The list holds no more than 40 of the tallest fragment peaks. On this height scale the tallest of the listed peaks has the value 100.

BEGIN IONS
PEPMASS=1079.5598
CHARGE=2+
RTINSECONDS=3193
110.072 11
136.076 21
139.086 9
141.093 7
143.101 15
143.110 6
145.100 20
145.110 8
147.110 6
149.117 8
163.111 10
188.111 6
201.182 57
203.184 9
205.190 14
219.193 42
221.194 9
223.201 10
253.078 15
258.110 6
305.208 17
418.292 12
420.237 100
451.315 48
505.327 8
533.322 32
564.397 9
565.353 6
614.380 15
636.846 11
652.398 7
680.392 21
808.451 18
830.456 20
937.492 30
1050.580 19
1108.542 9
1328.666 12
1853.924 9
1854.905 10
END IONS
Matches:
1. [iTRAQ8plex]-DIFQEIYDSEYK[iTRAQ8plex] 99%
Mods: an iTRAQ 8-plex tag on the N-terminus and an iTRAQ 8-plex tag on K12
Elemental formula: C85[13C]14H148N20[15N]2O31
Theoretical neutral mass: 2157.1091 Da
Matched intensity: 52%
Backbone bonds with an ion: 9 of 11
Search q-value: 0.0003
From protein: isocitrate dehydrogenase (NADP(+)) (C7M84_010014, A0A3R7M382)
Organism: Penaeus vannamei
Measured neutral mass: 2157.105 Da
Residues the ladder does not order: Y7-D8, S9-E10
Fragment annotation:
- 136.076: imm Y
- 258.110: int. QE
- 420.237: b1
- 451.315: y1
- 505.327: a2
- 533.322: b2
- 614.380: y2
- 652.398: a3
- 680.392: b3
- 808.451: b4
- 830.456: y4
- 937.492: b5
- 1050.580: b6
- 1108.542: y6
- 1328.666: b8

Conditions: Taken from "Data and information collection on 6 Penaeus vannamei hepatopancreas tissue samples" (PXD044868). organism=Penaeus vannamei. Sample conditions: material: hepatopancreas; treatment: white spot syndrome virus infection; time: 12 h post infection. enzyme=trypsin. Spectra were acquired on Q Exactive HF.